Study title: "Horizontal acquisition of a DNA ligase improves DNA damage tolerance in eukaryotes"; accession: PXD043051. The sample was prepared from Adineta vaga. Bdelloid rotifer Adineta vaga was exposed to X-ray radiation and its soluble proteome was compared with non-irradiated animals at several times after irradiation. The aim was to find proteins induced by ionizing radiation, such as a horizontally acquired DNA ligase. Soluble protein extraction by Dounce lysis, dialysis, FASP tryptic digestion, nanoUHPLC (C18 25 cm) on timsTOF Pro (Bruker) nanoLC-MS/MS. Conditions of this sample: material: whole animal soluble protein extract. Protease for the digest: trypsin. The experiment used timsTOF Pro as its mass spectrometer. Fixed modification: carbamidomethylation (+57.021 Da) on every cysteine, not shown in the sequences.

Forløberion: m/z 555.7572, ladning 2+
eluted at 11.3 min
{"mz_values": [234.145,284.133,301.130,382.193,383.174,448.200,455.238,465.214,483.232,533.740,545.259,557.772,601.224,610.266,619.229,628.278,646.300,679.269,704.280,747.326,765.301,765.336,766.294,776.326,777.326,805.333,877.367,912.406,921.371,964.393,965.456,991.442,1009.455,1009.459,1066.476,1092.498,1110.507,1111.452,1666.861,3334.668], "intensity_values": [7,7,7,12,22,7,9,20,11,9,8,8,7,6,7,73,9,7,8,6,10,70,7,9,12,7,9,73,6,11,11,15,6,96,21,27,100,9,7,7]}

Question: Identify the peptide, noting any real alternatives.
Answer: TPFHYCASK
Confidence in the match: high, 99%

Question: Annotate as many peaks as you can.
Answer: 234.145 y_2 | 465.214 y_4 | 628.278 y_5 | 765.336 y_6 | 383.174 y_6(2+) | 912.406 y_7 | 1009.455 y_8 | 483.232 b_4 | 646.300 b_5 | 877.367 b_7 | 964.393 b_8 | 610.266 y_5-18 | 747.326 y_6-18 | 991.442 y_8-18 | 455.238 a_4 | 1110.507 precursor | 301.130 internal HY | 448.200 internal FHY

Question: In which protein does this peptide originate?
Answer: Poly [ADP-ribose] polymerase (EDS130_LOCUS18340, A0A814LQZ5, Adineta ricciae), residues 1092 to 1100 (not unique: other genes encoding it, 2).

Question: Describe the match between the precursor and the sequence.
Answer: Since the calculated m/z is 555.7555, the error works out to +3.1 ppm.

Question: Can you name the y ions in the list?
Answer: y2, y4, y5, y6, y7 and y8.

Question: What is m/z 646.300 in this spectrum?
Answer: m/z 646.300 is due to b_5, that is, the first 5 residues (TPFHY), charge 1+.